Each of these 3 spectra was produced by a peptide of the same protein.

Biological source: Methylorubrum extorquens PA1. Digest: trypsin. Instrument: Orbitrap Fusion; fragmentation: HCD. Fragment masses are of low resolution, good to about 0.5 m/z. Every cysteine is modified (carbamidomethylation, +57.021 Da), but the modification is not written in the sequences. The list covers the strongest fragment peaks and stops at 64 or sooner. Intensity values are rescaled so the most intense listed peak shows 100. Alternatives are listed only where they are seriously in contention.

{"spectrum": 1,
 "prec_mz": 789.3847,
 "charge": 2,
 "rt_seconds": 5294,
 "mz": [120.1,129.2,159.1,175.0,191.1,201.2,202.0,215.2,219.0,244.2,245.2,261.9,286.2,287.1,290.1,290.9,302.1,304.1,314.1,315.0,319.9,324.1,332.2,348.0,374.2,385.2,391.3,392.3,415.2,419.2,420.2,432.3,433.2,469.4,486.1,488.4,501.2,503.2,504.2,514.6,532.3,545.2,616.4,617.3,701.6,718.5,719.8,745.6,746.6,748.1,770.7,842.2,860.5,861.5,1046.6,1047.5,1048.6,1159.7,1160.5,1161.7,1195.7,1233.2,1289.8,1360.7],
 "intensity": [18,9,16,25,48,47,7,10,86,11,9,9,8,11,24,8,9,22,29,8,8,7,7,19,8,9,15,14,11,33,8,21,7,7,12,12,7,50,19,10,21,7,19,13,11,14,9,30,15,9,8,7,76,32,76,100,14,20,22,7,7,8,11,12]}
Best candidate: AFAELWDEIAQER (secure)
Ion assignments:
| m/z | ion |
|---|---|
| 175.0 | y1 |
| 304.1 | y2 |
| 432.3 | y3 |
| 503.2 | y4 |
| 616.4 | y5 |
| 745.6 | y6 |
| 860.5 | y7 |
| 1046.6 | y8 |
| 1159.7 | y9 |
| 219.0 | b2 |
| 290.1 | b3 |
| 419.2 | b4 |
| 532.3 | b5 |
| 718.5 | b6 |
| 286.2 | y2-18 |
| 287.1 | y2-17 |
| 415.2 | y3-17 |
| 486.1 | y4-17 |
| 842.2 | y7-18 |
| 201.2 | b2-18 |
| 191.1 | a2 |
| 261.9 | a3 |
| 391.3 | a4 |
| 120.1 | immonium F |
| 159.1 | immonium W |
| 420.2 | b4 isotope |
| 433.2 | y3 isotope |
| 746.6 | y6 isotope |
| 861.5 | y7 isotope |

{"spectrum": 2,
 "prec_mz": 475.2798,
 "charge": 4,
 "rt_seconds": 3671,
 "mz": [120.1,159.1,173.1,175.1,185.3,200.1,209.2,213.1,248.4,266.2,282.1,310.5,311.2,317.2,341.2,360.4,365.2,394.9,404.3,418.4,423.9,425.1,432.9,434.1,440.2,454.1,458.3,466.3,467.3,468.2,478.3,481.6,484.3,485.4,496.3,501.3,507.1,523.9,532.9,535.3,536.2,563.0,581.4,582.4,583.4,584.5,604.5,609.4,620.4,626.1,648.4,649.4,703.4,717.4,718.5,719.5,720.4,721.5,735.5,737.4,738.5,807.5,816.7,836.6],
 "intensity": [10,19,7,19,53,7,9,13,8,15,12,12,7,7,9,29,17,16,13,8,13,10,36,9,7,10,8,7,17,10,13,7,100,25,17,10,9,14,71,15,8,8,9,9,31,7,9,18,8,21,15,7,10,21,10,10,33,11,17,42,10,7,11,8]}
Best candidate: GAHVIGLSVLSGSHVPLVR (secure)
Ion assignments:
| m/z | ion |
|---|---|
| 175.1 | y1 |
| 484.3 | y4 |
| 583.4 | y5 |
| 720.4 | y6 |
| 807.5 | y7 |
| 404.3 | y7^2+ |
| 432.9 | y8^2+ |
| 532.9 | y10^2+ |
| 582.4 | y11^2+ |
| 626.1 | y12^2+ |
| 266.2 | b3 |
| 365.2 | b4 |
| 478.3 | b5 |
| 535.3 | b6 |
| 648.4 | b7 |
| 735.5 | b8 |
| 703.4 | y6-17 |
| 717.4 | b8-18 |
| 620.4 | a7 |
| 467.3 | y4-17 or y9-18^2+ |
| 485.4 | y4 isotope |
| 584.5 | y5 isotope |
| 718.5 | b8-18 isotope |
| 721.5 | y6 isotope |

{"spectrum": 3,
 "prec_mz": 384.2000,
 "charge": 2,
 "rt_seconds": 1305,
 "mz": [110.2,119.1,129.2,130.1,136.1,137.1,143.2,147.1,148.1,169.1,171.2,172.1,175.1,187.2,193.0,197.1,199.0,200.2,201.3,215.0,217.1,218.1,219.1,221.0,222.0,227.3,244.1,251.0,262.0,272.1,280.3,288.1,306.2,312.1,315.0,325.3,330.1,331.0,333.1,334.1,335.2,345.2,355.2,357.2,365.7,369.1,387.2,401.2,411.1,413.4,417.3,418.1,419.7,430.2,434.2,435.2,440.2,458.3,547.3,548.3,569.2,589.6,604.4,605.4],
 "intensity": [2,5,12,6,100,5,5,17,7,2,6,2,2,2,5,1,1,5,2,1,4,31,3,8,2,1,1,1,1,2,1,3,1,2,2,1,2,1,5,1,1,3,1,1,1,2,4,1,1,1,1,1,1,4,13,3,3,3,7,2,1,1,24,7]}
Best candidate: YGITDAK (secure)
Ion assignments:
| m/z | ion |
|---|---|
| 147.1 | y1 |
| 218.1 | y2 |
| 333.1 | y3 |
| 434.2 | y4 |
| 547.3 | y5 |
| 604.4 | y6 |
| 221.0 | b2 |
| 435.2 | b4 |
| 129.2 | y1-18 |
| 200.2 | y2-18 |
| 193.0 | a2 |
| 548.3 | y5 isotope |
| 605.4 | y6 isotope |

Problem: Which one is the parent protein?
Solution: Protein meaA (KEC54_01200, A0AAX3WFR7).

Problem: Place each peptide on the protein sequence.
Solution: AFAELWDEIAQER (239-251), YGITDAK (252-258), GAHVIGLSVLSGSHVPLVR (581-599).

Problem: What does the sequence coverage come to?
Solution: The peptides include 39 of the 688 residues of the protein (6%).